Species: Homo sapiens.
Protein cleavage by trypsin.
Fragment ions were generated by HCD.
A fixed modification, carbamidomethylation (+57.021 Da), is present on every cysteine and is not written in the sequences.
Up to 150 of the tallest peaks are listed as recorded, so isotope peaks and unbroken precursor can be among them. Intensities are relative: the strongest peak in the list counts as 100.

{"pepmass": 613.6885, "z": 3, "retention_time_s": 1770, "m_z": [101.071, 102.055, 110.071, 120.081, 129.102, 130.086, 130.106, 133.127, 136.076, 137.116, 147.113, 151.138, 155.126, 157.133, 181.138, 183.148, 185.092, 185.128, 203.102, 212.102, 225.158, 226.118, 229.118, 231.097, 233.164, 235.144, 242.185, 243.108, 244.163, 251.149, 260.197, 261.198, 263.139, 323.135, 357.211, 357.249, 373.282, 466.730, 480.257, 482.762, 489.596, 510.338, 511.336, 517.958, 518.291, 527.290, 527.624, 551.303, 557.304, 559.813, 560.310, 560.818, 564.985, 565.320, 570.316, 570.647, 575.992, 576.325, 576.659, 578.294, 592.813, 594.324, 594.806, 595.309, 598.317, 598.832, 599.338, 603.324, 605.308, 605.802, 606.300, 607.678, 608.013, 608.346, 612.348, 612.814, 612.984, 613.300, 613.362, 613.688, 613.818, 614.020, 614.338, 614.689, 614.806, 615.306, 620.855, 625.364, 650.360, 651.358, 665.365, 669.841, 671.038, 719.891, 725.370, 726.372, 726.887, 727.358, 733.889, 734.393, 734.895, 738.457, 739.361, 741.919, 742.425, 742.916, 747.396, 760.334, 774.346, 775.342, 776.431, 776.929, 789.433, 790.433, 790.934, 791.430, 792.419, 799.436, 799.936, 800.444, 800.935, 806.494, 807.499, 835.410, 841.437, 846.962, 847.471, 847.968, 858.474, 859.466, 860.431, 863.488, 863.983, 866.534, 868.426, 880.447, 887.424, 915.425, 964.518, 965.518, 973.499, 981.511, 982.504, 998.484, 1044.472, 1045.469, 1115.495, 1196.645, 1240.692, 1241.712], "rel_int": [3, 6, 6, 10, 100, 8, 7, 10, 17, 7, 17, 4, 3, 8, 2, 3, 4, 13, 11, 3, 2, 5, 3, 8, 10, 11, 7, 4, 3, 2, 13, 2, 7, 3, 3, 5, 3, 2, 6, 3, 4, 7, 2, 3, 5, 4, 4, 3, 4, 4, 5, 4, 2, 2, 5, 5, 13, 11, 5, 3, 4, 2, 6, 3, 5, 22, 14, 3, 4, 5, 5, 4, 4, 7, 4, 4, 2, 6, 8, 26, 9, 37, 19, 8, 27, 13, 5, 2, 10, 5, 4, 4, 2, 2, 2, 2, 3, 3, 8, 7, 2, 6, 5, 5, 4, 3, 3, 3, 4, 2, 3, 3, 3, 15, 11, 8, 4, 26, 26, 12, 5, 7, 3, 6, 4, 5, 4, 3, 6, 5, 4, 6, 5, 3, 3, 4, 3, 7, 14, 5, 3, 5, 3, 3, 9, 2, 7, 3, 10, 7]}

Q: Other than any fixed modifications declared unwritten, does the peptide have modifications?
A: No, none to report.

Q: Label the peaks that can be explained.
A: 147.113 [y1], 260.197 [y2], 373.282 [y3], 510.338 [y4], 625.364 [y5], 738.457 [y6], 866.534 [y7], 1240.692 [y10], 620.855 [y10^2], 741.919 [y12^2], 799.436 [y13^2], 863.488 [y14^2], 575.992 [y14^3], 242.185 [b2], 357.211 [b3], 973.499 [b8], 551.303 [b9^2], 665.365 [b11^2], 733.889 [b12^2], 790.433 [b13^2], 846.962 [b14^2], 129.102 [y1-H2O], 130.086 [y1-NH3], 608.346 [y5-NH3], 225.158 [b2-NH3], 792.419 [b7-H2O], 598.832 [b10-H2O^2], 725.370 [b12-NH3^2], 607.678 [parent-H2O^3], 613.688 [parent^3], 110.071 [imm H], 136.076 [imm Y], 130.106 [y1-H2O M+1], 261.198 [y2 M+1], 576.325 [y14^3 M+1], 576.659 [y14^3 M+2], 599.338 [b10-H2O^2 M+1], 608.013 [parent-H2O^3 M+1], 614.020 [parent^3 M+1], 734.393 [b12^2 M+1], 734.895 [b12^2 M+2], 742.425 [y12^2 M+1], 790.934 [b13^2 M+1], 791.430 [b13^2 M+2], 799.936 [y13^2 M+1], 800.444 [y13^2 M+2], 847.471 [b14^2 M+1], 847.968 [b14^2 M+2], 863.983 [y14^2 M+1]

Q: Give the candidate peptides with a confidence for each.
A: LKDNKPNYKLDHIIK (prob. 99%)